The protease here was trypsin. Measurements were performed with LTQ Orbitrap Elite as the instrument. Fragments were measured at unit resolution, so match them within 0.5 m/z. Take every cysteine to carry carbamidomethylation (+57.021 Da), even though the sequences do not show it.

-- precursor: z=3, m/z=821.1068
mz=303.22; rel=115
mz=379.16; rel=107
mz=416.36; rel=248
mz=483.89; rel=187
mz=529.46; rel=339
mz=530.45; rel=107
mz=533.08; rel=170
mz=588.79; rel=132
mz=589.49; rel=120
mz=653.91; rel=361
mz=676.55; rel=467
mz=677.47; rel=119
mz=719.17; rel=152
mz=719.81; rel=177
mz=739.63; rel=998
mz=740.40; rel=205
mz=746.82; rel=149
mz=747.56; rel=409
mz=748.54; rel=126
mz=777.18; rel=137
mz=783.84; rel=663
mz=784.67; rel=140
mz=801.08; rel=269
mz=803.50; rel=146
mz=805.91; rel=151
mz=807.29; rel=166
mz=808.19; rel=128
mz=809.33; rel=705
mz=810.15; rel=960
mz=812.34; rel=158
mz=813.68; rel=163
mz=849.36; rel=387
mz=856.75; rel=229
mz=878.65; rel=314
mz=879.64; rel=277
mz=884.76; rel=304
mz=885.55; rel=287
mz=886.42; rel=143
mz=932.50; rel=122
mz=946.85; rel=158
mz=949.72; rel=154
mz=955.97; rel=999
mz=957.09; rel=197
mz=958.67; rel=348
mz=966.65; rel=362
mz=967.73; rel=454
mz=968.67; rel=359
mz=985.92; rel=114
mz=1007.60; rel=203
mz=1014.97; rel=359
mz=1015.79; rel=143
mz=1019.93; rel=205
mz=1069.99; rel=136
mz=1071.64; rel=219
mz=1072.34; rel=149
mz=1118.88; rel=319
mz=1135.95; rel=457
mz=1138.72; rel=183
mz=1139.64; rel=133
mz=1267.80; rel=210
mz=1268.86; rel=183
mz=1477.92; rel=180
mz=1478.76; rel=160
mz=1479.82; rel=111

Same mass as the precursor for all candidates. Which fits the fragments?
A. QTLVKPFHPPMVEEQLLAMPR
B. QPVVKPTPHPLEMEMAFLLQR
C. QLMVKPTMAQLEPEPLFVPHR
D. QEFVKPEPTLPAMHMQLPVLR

Answer: B

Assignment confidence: secure
Ion assignments: 303.22 is y2 | 416.36 is y3 | 529.46 is y4 | 530.45 is y4 13C | 676.55 is y5 | 677.47 is y5 13C | 719.17 is b13-H2O 2+ | 739.63 is y12 2+ | 747.56 is y6 | 748.54 is y6 13C | 856.75 is y14 2+ | 878.65 is y7 | 884.76 is b16-H2O 2+ | 955.97 is y16 2+ | 966.65 is b9-H2O | 1007.60 is y8 | 1019.93 is y17 2+ | 1118.88 is y19 2+ | 1138.72 is y9 | 1139.64 is y9 13C | 1267.80 is y10 | 1268.86 is y10 13C | 1477.92 is y12 | 1478.76 is y12 13C